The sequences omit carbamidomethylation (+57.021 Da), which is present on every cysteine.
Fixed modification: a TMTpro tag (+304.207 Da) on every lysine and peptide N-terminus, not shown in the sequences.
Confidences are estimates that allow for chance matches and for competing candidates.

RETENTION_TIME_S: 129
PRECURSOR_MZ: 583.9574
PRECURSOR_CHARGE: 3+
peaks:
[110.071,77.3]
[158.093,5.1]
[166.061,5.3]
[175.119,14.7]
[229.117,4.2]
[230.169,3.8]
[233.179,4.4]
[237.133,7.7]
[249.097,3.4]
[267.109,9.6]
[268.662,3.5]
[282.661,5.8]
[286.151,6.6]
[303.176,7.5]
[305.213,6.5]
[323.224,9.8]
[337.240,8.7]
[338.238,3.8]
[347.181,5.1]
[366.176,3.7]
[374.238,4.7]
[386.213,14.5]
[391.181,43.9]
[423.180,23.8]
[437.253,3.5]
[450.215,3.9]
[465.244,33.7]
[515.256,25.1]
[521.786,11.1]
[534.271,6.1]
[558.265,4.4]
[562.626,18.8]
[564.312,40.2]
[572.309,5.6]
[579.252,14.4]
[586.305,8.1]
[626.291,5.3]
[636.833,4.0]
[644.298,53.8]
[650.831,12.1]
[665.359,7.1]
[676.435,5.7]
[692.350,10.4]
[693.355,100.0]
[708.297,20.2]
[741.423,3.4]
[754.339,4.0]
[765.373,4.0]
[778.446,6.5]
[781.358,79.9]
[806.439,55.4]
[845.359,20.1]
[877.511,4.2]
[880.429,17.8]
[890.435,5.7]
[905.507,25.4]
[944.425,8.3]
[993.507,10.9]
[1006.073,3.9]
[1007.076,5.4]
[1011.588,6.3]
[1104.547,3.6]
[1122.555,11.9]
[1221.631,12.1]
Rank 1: CVELVHEEM[Oxidation]QR
Confidence: 0.99
Chemical formula: C66[13C]7H121N19[15N]2O24S2
Monoisotopic mass: 1748.8510 Da
Mass error: -0.4 ppm
Cleavages seen: 10 of 10
Organism: Homo sapiens
Order not shown by the fragments: none
Fragment matches: immonium H 110.071, y1-NH3 158.093, y1 175.119, internal-VE 229.117, internal-VH 237.133, internal-HE-H2O 249.097, internal-HE 267.109, y2-NH3 286.151, y2 303.176, intact tag 305.213, internal-VHE 366.176, y3-CH4SO 386.213, y6-CH4SO^2 391.181, y6^2 423.180, a1 437.253, y3 450.215, b1 465.244, y4-CH4SO 515.256, b6^2 521.786, p-CH4SO^3 562.626, b2 564.312, y4 579.252, b7^2 586.305, y5-CH4SO 644.298, b8^2 650.831, a3 665.359, b3 693.355, y5 708.297, a4 778.446, y6-CH4SO 781.358, b4 806.439, y6 845.359, a5 877.511, y7-CH4SO 880.429, b5 905.507, y7 944.425, y8-CH4SO 993.507, y9-CH4SO 1122.555

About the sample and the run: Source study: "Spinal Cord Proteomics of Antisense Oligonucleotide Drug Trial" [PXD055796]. The biological material was derived from Homo sapiens. Recorded for this sample: run type: fraction series; material: spinal cord tissue; extract: high-pH reversed-phase peptide fraction; fraction: 49. The proteins had been digested by trypsin. Instrument and fragmentation method: Orbitrap Astral, HCD.